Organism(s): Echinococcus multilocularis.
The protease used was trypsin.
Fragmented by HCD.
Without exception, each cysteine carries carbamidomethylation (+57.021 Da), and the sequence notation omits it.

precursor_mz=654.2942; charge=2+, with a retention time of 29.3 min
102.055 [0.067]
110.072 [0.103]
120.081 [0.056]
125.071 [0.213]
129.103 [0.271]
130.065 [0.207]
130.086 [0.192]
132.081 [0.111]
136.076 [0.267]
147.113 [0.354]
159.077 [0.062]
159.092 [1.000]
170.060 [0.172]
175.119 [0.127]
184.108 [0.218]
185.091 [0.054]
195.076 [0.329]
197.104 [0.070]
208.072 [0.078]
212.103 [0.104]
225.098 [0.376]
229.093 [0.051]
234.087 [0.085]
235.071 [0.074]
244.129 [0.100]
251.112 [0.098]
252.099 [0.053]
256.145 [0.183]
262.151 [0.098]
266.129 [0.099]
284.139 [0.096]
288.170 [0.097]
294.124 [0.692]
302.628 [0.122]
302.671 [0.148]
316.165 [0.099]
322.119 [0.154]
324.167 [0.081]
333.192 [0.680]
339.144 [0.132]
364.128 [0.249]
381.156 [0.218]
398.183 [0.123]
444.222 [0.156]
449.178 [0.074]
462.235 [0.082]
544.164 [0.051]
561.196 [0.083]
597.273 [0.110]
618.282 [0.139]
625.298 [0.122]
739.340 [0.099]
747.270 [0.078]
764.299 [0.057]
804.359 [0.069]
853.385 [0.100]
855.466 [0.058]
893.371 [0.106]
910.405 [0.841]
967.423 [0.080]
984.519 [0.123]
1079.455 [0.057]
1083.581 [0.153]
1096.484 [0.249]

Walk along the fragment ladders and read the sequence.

The precursor ion at m/z 654.2942 carries charge 2+, so its neutral mass is 1306.574 Da.

With water plus a proton (19.018) as the starting point, the y ladder from the C-terminus reads:
y1 147.113: +128.095 = K
y2 333.192: +186.079 = W
y3 462.235: +129.043 = E
y4 625.298: +163.063 = Y
y5 739.340: +114.042 = N
y6 853.385: +114.045 = N
y7 910.405: +57.020 = G
y8 1096.484: +186.079 = W
Gap from the last y ion to MH+: 211.10 = a gap consistent with N + P

b ions read from the N-terminal end; the starting point is a proton (1.007):
b2 212.103: +211.096 = a gap consistent with N + P
b3 398.183: +186.080 = W

So far the sequence reads <gap 211.096>WGNNYEWK, with masses in place of the unread parts.

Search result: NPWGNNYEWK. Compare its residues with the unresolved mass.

The gap of 211.096 is NP, calculated 211.096.
The whole peptide comes to 1306.573 Da, against 1306.574 measured.

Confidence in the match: secure
Interpreted peaks: imm. E (102.055) | y1-H2O (129.103) | y1-NH3 (130.086) | imm. Y (136.076) | y1 (147.113) | imm. W (159.092) | a2 (184.108) | b2-NH3 (195.076) | b2 (212.103) | NN internal (229.093) | PW-CO internal (256.145) | PW internal (284.139) | y2-NH3 (316.165) | y2 (333.192) | b3-NH3 (381.156) | b3 (398.183) | y3-H2O (444.222) | GNNY internal (449.178) | y3 (462.235) | y9^2+ (597.273) | y4 (625.298) | y5 (739.340) | y6 (853.385) | y7-NH3 (893.371) | y7 (910.405) | y8-NH3 (1079.455) | y8 (1096.484)